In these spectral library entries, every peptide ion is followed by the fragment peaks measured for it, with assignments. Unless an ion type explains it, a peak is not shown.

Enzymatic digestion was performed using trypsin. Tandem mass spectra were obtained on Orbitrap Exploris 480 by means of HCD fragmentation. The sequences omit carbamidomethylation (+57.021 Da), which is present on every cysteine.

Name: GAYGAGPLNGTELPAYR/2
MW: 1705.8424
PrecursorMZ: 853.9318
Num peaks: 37
136.08 52 imm Y
155.08 8 internal-GP
175.12 19 y1
292.13 13 b3
321.16 6 y2-NH3
338.18 7 y2
349.15 19 b4
382.21 6 internal-GPLN
392.19 25 y3-NH3
409.22 6 y3
420.19 17 b5
449.21 22 a6
459.20 8 b6-H2O
477.21 15 b6
506.27 100 y4
607.31 7 y11-NH3 2+
615.83 20 y11 2+
619.36 25 y5
635.83 6 y12-NH3 2+
644.34 14 y12 2+
669.33 7 b8-H2O
687.34 8 b8
748.40 22 y6
789.90 8 y15 2+
790.40 11 y15 2+ M+1
844.93 10 prec-H2O 2+
845.42 8 prec-NH3 2+
849.45 21 y7
906.47 79 y8
1003.48 6 y9-NH3
1020.51 61 y9
1133.59 14 y10
1230.65 79 y11
1270.65 7 y12-NH3
1287.67 80 y12
1358.71 16 y13
1415.73 19 y14
Assignment confidence: 99%

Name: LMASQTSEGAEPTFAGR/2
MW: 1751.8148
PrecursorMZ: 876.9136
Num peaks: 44
101.07 10 imm Q
159.08 7 internal-AS
175.12 8 y1
216.10 11 internal-SQ
217.14 42 a2
232.14 19 y2
245.13 50 b2
269.12 5 internal-ASQ-H2O
287.13 8 internal-ASQ
299.13 3 internal-SQT-H2O
303.18 21 y3
316.17 25 b3
317.14 4 internal-SQT
375.21 4 a4
385.19 6 b4-H2O
388.18 7 internal-ASQT
403.20 9 b4
417.22 4 internal-PTFA
450.24 8 y4
513.25 5 b5-H2O
531.26 6 b5
551.30 4 y5
614.30 7 b6-H2O
615.28 4 b6-NH3
632.31 8 b6
648.35 100 y6
701.33 5 b7-H2O
719.34 4 b7
777.39 40 y7
848.42 22 y8
867.92 6 prec-H2O 2+
905.45 91 y9
976.44 3 b10
1016.48 4 y10-H2O
1034.49 46 y10
1087.48 4 b11-H2O
1105.49 8 b11
1121.52 84 y11
1204.56 9 y12-H2O
1222.57 85 y12
1333.61 5 y13-NH3
1350.62 19 y13
1437.66 28 y14
1508.70 23 y15
Assignment confidence: 99%

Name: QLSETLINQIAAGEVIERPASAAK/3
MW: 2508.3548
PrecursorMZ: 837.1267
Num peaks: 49
101.07 19 a1
129.10 18 y1-H2O
147.11 17 y1
185.13 10 internal-IA
199.07 14 internal-SE-H2O
214.15 100 a2
217.08 12 internal-SE
224.14 16 b2-H2O
225.12 10 b2-NH3
242.15 62 b2
243.11 19 internal-NQ
300.12 13 internal-SET-H2O
312.15 11 b3-NH3
318.13 15 internal-SET
329.19 11 b3
356.19 14 internal-INQ
431.21 9 internal-LSET
440.21 9 b4-H2O
541.26 10 b5-H2O
542.25 36 b5-NH3
544.31 19 y6
559.27 9 b5
654.35 13 b6-H2O
655.33 16 b6-NH3
685.38 21 y14 2+
685.88 25 y14 2+ M+1
700.41 10 y7
741.92 16 y15 2+
742.42 18 y15 2+ M+1
767.43 11 b7-H2O
768.42 10 b7-NH3
797.43 10 y16-NH3 2+
805.95 16 y16 2+
831.46 38 prec-NH3 3+
862.97 79 y17 2+
919.51 52 y18 2+
920.01 74 y18 2+ M+1
942.54 19 y9
976.05 30 y19 2+
976.56 39 y19 2+ M+1
1026.57 27 y20 2+
1041.61 15 y10
1091.10 12 y21 2+
1134.62 42 y22 2+
1135.12 91 y22 2+ M+1
1227.67 30 y12
1298.70 29 y13
1369.73 41 y14
1482.83 9 y15
Assignment confidence: 99%

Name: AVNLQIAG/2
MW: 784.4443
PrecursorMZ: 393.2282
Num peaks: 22
101.07 26 imm Q
129.07 6 y2-H2O
143.12 77 a2
147.08 100 y2
157.13 17 internal-IA-CO
171.11 37 b2
185.13 20 internal-IA
200.14 17 internal-NL-CO
228.13 25 internal-NL
242.15 16 y3-H2O
260.16 5 y3
285.16 62 b3
313.19 6 internal-QIA
356.19 54 internal-NLQ
370.25 14 a4
398.24 53 b4
455.26 5 internal-VNLQ
469.28 13 internal-NLQI
509.27 25 b5-NH3
526.30 57 b5
622.35 20 b6-NH3
639.38 24 b6
Assignment confidence: 98%